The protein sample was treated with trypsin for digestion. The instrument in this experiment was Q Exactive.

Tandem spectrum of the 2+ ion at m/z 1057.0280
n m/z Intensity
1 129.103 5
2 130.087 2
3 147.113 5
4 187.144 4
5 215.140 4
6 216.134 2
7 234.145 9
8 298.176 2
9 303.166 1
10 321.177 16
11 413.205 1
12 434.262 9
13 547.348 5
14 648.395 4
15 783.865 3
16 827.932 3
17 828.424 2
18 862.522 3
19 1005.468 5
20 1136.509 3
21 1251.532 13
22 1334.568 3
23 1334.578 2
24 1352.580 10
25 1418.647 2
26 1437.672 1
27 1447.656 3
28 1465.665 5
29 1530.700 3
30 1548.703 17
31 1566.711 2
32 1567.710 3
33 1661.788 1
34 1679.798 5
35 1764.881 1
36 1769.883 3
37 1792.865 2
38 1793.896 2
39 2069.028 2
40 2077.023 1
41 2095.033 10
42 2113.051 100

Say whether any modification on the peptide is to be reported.
No, none to report.

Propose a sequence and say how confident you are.
TLEDRNFEMDTLTLLSSK
Estimated confidence: 0.99
Lower-ranked matches: nothing close

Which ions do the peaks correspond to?
129.103 [y1-H2O]; 130.087 [y1-NH3]; 147.113 [y1]; 187.144 [a2]; 215.140 [b2]; 216.134 [y2-H2O]; 234.145 [y2]; 303.166 [y3-H2O]; 321.177 [y3]; 434.262 [y4]; 547.348 [y5]; 648.395 [y6]; 783.865 [b13²⁺]; 827.932 [y14²⁺]; 862.522 [y8]; 1005.468 [b8]; 1136.509 [b9]; 1251.532 [b10]; 1334.568 [b11-H2O]; 1352.580 [b11]; 1437.672 [a12]; 1447.656 [b12-H2O]; 1465.665 [b12]; 1548.703 [b13-H2O]; 1566.711 [b13]; 1567.710 [b13 M+1]; 1661.788 [b14-H2O]; 1679.798 [b14]; 1764.881 [a15]; 1769.883 [y15]; 1792.865 [b15]; 2113.051 [precursor]

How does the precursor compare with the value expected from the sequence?
We calculate m/z 1057.0277, so the error is +0.3 ppm.

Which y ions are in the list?
y1, y2, y3, y4, y5, y6, y8, y14 and y15.